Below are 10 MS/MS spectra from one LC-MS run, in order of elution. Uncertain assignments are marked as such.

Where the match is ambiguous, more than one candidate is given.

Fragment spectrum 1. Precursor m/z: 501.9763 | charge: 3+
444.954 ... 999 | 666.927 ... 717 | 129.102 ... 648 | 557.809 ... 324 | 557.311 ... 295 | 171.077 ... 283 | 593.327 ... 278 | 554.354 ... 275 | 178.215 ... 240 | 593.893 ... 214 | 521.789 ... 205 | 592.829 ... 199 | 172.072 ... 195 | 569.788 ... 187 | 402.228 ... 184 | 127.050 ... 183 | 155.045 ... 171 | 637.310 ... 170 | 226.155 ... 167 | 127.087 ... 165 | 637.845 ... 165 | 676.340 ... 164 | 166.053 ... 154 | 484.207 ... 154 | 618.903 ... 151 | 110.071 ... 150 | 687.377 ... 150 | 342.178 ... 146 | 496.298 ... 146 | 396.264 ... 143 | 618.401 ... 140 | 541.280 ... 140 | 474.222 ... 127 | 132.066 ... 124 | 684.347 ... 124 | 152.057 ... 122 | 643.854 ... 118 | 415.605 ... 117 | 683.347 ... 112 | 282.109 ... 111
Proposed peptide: unidentified

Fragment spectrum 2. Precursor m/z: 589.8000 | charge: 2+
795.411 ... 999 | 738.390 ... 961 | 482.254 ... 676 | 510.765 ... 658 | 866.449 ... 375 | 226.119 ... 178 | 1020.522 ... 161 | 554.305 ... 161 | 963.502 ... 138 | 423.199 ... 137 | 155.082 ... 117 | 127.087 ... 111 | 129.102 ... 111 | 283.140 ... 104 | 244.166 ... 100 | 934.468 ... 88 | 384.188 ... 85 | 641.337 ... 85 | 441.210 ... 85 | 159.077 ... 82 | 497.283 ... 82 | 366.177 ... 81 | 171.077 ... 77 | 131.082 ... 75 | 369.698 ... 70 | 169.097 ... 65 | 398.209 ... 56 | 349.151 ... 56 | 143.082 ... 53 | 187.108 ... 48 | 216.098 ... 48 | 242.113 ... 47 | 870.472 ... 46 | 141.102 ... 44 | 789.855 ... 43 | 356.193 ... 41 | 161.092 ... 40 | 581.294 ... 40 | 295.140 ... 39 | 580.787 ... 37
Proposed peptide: ASGPAGPRGPPGSA
Reliability: good, 90%
Mass error: +1.2 ppm
Identified fragments:
795.411 ... 999 (y9) | 738.390 ... 961 (y8) | 482.254 ... 676 (y11²⁺) | 510.765 ... 658 (y12²⁺) | 866.449 ... 375 (y10) | 226.119 ... 178 (int(GPA)) | 1020.522 ... 161 (y12) | 554.305 ... 161 (n/a) | 963.502 ... 138 (y11) | 423.199 ... 137 (b6-H2O) | 155.082 ... 117 (int(GP)) | 127.087 ... 111 (int(GP-CO)) | 129.102 ... 111 (n/a) | 283.140 ... 104 (int(GPAG)) | 244.166 ... 100 (n/a) | 934.468 ... 88 (n/a) | 384.188 ... 85 (b5) | 641.337 ... 85 (y7) | 441.210 ... 85 (b6) | 159.077 ... 82 (b2) | 497.283 ... 82 (n/a) | 366.177 ... 81 (b5-H2O) | 171.077 ... 77 (n/a) | 131.082 ... 75 (a2) | 369.698 ... 70 (y8²⁺) | 169.097 ... 65 (int(PA)) | 398.209 ... 56 (y9²⁺) | 349.151 ... 56 (n/a) | 143.082 ... 53 (n/a) | 187.108 ... 48 (n/a) | 216.098 ... 48 (b3) | 242.113 ... 47 (int(SGP)) | 870.472 ... 46 (n/a) | 141.102 ... 44 (int(PA-CO)) | 789.855 ... 43 (n/a) | 356.193 ... 41 (a5) | 161.092 ... 40 (n/a) | 581.294 ... 40 (n/a) | 295.140 ... 39 (b4-H2O) | 580.787 ... 37 (n/a)

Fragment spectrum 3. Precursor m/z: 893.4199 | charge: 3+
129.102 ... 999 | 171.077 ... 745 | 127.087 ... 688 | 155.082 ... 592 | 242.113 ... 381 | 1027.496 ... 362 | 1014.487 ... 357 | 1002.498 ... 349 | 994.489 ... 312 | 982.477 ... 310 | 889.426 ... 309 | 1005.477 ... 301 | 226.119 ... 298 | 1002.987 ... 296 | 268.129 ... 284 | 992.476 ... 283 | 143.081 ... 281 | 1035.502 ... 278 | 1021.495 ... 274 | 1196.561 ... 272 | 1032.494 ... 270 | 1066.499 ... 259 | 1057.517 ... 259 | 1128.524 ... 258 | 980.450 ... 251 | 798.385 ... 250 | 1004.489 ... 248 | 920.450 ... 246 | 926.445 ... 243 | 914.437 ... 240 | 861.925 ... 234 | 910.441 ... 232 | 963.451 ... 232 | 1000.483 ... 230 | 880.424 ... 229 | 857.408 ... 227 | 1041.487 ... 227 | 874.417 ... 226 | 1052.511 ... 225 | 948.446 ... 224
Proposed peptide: none found

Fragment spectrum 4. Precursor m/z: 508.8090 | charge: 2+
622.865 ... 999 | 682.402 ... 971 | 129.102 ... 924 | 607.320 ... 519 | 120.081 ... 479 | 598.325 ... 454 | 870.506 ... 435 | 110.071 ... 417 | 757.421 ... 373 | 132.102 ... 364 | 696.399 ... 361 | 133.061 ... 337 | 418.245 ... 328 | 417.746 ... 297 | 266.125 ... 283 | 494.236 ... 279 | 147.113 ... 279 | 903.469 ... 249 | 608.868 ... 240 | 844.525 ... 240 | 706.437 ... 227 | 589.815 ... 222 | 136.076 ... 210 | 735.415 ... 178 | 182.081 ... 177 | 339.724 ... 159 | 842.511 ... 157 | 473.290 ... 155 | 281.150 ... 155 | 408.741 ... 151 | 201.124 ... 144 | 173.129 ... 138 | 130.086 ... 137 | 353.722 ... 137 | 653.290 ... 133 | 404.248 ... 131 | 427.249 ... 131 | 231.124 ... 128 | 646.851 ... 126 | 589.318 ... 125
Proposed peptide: ATLDRSLLK
Reliability: good, 90%
Mass error: +0.8 ppm
Identified fragments:
622.865 ... 999 (n/a) | 682.402 ... 971 (n/a) | 129.102 ... 924 (y1-H2O) | 607.320 ... 519 (n/a) | 120.081 ... 479 (n/a) | 598.325 ... 454 (n/a) | 870.506 ... 435 (b8) | 110.071 ... 417 (n/a) | 757.421 ... 373 (b7) | 132.102 ... 364 (n/a) | 696.399 ... 361 (n/a) | 133.061 ... 337 (n/a) | 418.245 ... 328 (n/a) | 417.746 ... 297 (n/a) | 266.125 ... 283 (n/a) | 494.236 ... 279 (n/a) | 147.113 ... 279 (y1) | 903.469 ... 249 (n/a) | 608.868 ... 240 (n/a) | 844.525 ... 240 (y7) | 706.437 ... 227 (n/a) | 589.815 ... 222 (n/a) | 136.076 ... 210 (n/a) | 735.415 ... 178 (n/a) | 182.081 ... 177 (n/a) | 339.724 ... 159 (n/a) | 842.511 ... 157 (a8) | 473.290 ... 155 (y8²⁺) | 281.150 ... 155 (n/a) | 408.741 ... 151 (n/a) | 201.124 ... 144 (n/a) | 173.129 ... 138 (n/a) | 130.086 ... 137 (y1-NH3) | 353.722 ... 137 (n/a) | 653.290 ... 133 (n/a) | 404.248 ... 131 (n/a) | 427.249 ... 131 (n/a) | 231.124 ... 128 (n/a) | 646.851 ... 126 (n/a) | 589.318 ... 125 (n/a)

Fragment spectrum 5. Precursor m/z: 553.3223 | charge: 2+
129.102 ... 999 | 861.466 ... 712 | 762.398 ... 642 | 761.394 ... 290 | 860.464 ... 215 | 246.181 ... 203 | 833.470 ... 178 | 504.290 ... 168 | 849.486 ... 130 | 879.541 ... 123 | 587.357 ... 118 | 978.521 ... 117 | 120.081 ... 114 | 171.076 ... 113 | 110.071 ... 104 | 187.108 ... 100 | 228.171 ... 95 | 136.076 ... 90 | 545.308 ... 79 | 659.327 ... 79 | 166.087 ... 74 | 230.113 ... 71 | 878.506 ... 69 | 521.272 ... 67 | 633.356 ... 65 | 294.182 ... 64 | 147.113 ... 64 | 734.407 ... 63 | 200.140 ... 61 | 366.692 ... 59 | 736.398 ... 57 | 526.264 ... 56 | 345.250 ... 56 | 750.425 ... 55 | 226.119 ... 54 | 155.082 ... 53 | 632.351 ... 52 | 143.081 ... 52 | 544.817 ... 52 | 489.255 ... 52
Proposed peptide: none found

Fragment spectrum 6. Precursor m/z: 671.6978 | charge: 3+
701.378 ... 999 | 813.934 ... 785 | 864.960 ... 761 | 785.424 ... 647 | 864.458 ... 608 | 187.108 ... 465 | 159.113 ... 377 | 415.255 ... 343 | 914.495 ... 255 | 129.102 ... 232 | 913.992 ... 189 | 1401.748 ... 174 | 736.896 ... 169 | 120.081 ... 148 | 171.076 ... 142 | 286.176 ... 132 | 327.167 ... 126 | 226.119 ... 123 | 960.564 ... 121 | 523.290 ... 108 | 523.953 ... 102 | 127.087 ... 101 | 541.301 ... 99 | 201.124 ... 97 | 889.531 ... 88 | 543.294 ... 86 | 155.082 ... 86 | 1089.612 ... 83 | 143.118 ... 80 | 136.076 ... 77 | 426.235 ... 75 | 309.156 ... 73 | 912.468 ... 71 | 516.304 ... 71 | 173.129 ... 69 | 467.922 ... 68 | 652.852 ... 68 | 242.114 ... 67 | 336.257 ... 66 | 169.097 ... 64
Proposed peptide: no confident match

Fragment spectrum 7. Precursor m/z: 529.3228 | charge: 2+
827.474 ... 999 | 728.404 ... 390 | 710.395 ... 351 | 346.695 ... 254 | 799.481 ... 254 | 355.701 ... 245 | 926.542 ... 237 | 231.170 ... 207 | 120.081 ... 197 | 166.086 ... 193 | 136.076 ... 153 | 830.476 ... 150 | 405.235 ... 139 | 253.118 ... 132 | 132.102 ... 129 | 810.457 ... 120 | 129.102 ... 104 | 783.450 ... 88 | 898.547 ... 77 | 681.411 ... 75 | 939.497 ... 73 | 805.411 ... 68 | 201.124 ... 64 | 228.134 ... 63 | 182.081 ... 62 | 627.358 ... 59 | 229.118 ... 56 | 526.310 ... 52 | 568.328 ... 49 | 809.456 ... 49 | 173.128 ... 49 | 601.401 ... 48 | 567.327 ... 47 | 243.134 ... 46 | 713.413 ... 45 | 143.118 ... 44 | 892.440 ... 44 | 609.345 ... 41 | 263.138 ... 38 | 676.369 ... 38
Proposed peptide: RQQITTVVL
Reliability: good, 95%
Mass error: +1.8 ppm
Identified fragments:
827.474 ... 999 (b7) | 728.404 ... 390 (b6) | 710.395 ... 351 (b6-H2O) | 346.695 ... 254 (n/a) | 799.481 ... 254 (a7) | 355.701 ... 245 (b6-H2O²⁺) | 926.542 ... 237 (b8) | 231.170 ... 207 (y2) | 120.081 ... 197 (n/a) | 166.086 ... 193 (n/a) | 136.076 ... 153 (n/a) | 830.476 ... 150 (n/a) | 405.235 ... 139 (b7-H2O²⁺) | 253.118 ... 132 (n/a) | 132.102 ... 129 (y1) | 810.457 ... 120 (n/a) | 129.102 ... 104 (n/a) | 783.450 ... 88 (n/a) | 898.547 ... 77 (a8) | 681.411 ... 75 (n/a) | 939.497 ... 73 (n/a) | 805.411 ... 68 (n/a) | 201.124 ... 64 (int(TV)) | 228.134 ... 63 (n/a) | 182.081 ... 62 (n/a) | 627.358 ... 59 (b5) | 229.118 ... 56 (n/a) | 526.310 ... 52 (b4) | 568.328 ... 49 (n/a) | 809.456 ... 49 (b7-H2O) | 173.128 ... 49 (int(TV-CO)) | 601.401 ... 48 (n/a) | 567.327 ... 47 (n/a) | 243.134 ... 46 (n/a) | 713.413 ... 45 (n/a) | 143.118 ... 44 (n/a) | 892.440 ... 44 (n/a) | 609.345 ... 41 (b5-H2O) | 263.138 ... 38 (n/a) | 676.369 ... 38 (n/a)

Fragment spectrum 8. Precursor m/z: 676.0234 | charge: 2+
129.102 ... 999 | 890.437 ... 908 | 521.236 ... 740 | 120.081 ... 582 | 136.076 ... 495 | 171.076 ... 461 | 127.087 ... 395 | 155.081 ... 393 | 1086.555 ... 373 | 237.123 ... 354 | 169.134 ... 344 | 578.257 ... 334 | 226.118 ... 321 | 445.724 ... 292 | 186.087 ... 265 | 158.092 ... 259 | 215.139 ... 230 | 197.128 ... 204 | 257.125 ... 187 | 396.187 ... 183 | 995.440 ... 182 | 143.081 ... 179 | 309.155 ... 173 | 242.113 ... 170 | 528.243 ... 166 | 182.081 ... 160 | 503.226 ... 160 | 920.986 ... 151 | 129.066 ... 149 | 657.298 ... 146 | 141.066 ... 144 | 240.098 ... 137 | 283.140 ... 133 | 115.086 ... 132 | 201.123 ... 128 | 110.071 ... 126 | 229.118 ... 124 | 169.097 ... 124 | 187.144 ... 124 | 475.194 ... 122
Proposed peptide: unidentified

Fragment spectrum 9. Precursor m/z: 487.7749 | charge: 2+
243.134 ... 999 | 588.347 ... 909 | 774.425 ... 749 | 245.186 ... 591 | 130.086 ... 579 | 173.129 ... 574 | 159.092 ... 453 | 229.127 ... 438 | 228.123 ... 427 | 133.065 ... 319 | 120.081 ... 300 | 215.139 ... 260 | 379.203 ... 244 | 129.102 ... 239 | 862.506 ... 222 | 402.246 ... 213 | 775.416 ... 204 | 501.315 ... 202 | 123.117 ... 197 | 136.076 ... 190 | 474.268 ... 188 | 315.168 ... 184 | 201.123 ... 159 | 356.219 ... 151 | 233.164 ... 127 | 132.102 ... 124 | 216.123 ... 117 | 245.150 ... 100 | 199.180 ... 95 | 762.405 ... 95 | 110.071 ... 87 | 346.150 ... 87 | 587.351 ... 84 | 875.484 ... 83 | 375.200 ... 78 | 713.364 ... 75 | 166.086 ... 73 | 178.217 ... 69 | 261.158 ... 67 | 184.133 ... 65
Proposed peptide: SLWSVARGV
Reliability: good, 95%
Mass error: +0.8 ppm
Identified fragments:
243.134 ... 999 (n/a) | 588.347 ... 909 (y6) | 774.425 ... 749 (y7) | 245.186 ... 591 (n/a) | 130.086 ... 579 (n/a) | 173.129 ... 574 (a2) | 159.092 ... 453 (imm W) | 229.127 ... 438 (n/a) | 228.123 ... 427 (n/a) | 133.065 ... 319 (n/a) | 120.081 ... 300 (n/a) | 215.139 ... 260 (n/a) | 379.203 ... 244 (y7-NH3²⁺) | 129.102 ... 239 (n/a) | 862.506 ... 222 (n/a) | 402.246 ... 213 (y4) | 775.416 ... 204 (n/a) | 501.315 ... 202 (y5) | 123.117 ... 197 (n/a) | 136.076 ... 190 (n/a) | 474.268 ... 188 (n/a) | 315.168 ... 184 (n/a) | 201.123 ... 159 (b2) | 356.219 ... 151 (n/a) | 233.164 ... 127 (n/a) | 132.102 ... 124 (n/a) | 216.123 ... 117 (n/a) | 245.150 ... 100 (n/a) | 199.180 ... 95 (n/a) | 762.405 ... 95 (n/a) | 110.071 ... 87 (n/a) | 346.150 ... 87 (n/a) | 587.351 ... 84 (n/a) | 875.484 ... 83 (n/a) | 375.200 ... 78 (n/a) | 713.364 ... 75 (n/a) | 166.086 ... 73 (n/a) | 178.217 ... 69 (n/a) | 261.158 ... 67 (n/a) | 184.133 ... 65 (n/a)

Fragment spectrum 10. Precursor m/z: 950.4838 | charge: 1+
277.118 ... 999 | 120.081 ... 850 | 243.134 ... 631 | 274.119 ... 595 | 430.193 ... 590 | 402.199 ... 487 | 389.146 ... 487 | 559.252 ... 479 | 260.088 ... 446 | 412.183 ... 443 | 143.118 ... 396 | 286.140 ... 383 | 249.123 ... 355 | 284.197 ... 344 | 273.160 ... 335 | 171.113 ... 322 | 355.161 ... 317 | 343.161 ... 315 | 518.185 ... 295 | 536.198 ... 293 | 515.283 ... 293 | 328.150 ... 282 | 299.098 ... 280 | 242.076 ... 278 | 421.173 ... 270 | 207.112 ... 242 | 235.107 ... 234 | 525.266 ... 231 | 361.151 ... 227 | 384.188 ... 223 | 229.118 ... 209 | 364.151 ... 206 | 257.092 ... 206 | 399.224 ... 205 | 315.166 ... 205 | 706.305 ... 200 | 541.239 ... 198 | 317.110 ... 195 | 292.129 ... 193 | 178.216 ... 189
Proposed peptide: GLIDGSFEI
Reliability: fair, 75%
Next best: LNDSLFLE, speculative, 5%; anything else, speculative, 20%
More than one sequence is compatible with the scan.
Identified fragments under the best match:
277.118 ... 999 (n/a) | 120.081 ... 850 (imm F) | 243.134 ... 631 (y2-H2O) | 274.119 ... 595 (n/a) | 430.193 ... 590 (n/a) | 402.199 ... 487 (n/a) | 389.146 ... 487 (n/a) | 559.252 ... 479 (n/a) | 260.088 ... 446 (n/a) | 412.183 ... 443 (n/a) | 143.118 ... 396 (a2) | 286.140 ... 383 (n/a) | 249.123 ... 355 (n/a) | 284.197 ... 344 (b3) | 273.160 ... 335 (n/a) | 171.113 ... 322 (b2) | 355.161 ... 317 (n/a) | 343.161 ... 315 (n/a) | 518.185 ... 295 (n/a) | 536.198 ... 293 (n/a) | 515.283 ... 293 (n/a) | 328.150 ... 282 (n/a) | 299.098 ... 280 (n/a) | 242.076 ... 278 (n/a) | 421.173 ... 270 (n/a) | 207.112 ... 242 (n/a) | 235.107 ... 234 (n/a) | 525.266 ... 231 (b6-H2O) | 361.151 ... 227 (n/a) | 384.188 ... 223 (n/a) | 229.118 ... 209 (n/a) | 364.151 ... 206 (n/a) | 257.092 ... 206 (n/a) | 399.224 ... 205 (b4) | 315.166 ... 205 (n/a) | 706.305 ... 200 (n/a) | 541.239 ... 198 (n/a) | 317.110 ... 195 (n/a) | 292.129 ... 193 (n/a) | 178.216 ... 189 (n/a)

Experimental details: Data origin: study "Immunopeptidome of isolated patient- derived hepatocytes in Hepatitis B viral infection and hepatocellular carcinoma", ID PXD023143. Sample from Homo sapiens. The study maps HLA class I peptides presented by primary hepatocytes isolated from liver tissue of patients with HBV infection and/or hepatocellular carcinoma, to find HBV-derived and tumour-associated antigen peptides for immunotherapy. Hepatocytes from tumour-free and tumour tissues were isolated without perfusion, HLA-I complexes were immunoprecipitated, and the eluted peptides were identified by LC-MS/MS. Sample details: extract: HLA-I bound peptides (immunoprecipitation). Enzyme: none (no digestion step). Tandem mass spectra were obtained on Orbitrap Fusion Lumos by means of HCD fragmentation.